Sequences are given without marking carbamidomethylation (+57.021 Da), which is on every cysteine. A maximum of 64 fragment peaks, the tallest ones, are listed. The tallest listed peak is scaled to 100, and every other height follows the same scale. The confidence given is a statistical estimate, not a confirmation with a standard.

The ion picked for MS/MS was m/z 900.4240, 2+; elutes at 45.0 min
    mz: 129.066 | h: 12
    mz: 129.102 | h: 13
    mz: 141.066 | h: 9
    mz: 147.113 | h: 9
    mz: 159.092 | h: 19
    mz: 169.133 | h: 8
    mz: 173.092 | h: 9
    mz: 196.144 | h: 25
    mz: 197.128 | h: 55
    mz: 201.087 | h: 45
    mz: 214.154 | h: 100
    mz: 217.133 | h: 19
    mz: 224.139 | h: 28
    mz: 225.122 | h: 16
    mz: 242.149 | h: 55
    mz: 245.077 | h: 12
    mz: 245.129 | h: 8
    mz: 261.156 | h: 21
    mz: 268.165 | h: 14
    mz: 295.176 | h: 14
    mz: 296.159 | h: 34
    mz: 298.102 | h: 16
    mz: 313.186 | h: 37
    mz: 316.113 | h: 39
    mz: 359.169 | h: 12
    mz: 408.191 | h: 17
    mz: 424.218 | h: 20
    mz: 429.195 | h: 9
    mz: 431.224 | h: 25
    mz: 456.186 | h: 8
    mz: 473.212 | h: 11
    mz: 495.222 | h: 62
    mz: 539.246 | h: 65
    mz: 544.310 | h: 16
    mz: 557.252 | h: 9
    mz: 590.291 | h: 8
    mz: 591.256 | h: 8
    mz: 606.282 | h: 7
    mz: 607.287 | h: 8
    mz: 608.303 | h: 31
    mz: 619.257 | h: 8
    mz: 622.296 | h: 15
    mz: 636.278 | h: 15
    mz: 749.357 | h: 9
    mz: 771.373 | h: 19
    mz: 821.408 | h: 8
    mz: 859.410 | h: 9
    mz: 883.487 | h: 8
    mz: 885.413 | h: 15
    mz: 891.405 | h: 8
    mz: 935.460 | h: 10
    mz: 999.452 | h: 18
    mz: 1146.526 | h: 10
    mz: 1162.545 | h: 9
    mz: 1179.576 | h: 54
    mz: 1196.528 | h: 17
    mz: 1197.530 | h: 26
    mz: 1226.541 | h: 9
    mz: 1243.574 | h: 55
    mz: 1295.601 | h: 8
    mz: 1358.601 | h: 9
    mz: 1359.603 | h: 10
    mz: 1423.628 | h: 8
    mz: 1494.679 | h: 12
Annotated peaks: y1 +K (147.113) | y2 +N (261.156) | y3 +M[Oxidation] (408.191) | y4 +S (495.222) | y5 +L (608.303) | y6 +Y (771.373) | y7 +N (885.413) | y8 +N (999.452) | y9 +F (1146.526) | y10 +P (1243.574) | y10++ (622.296) | y11 +D (1358.601) | b2 +QL (242.149) | b3 +A (313.186) | b5 +ED (557.252) | y1-H2O (129.102) | y4-CH4SO (431.224) | y5-CH4SO (544.310) | y5-H2O (590.291) | y7-CH4SO (821.408) | y8-CH4SO (935.460) | y10-CH4SO (1179.576) | y10-NH3 (1226.541) | y13-CH4SO (1494.679) | b2-H2O (224.139) | b2-NH3 (225.122) | b3-H2O (295.176) | b3-NH3 (296.159) | b4-H2O (424.218) | b5-H2O (539.246) | a2 (214.154) | prec-H2O++ (891.405) | internal AE-CO (173.092) | internal AE (201.087) | internal PF-CO (217.133) | internal ED (245.077) | internal PF (245.129) | internal AED-H2O (298.102) | internal AED (316.113) | internal PFN (359.169) | internal LAED (429.195) | internal PFNN (473.212) | internal PFNNY (636.278) | internal PFNNYL (749.357) | y11 isotope (1359.603)
Matches:
1) QLAEDPFNNYLSM[Oxidation]NK, probability 90%
Chemical formula: C78H118N20O27S
Calculated monoisotopic mass: 1798.8196 Da
Precursor mass error: +7.7 ppm
Explained intensity: 80%
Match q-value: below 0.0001
Order not fixed by the main ion series: Q1-L2

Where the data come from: Enzyme used for proteolysis: trypsin. These are HCD spectra acquired on Q Exactive.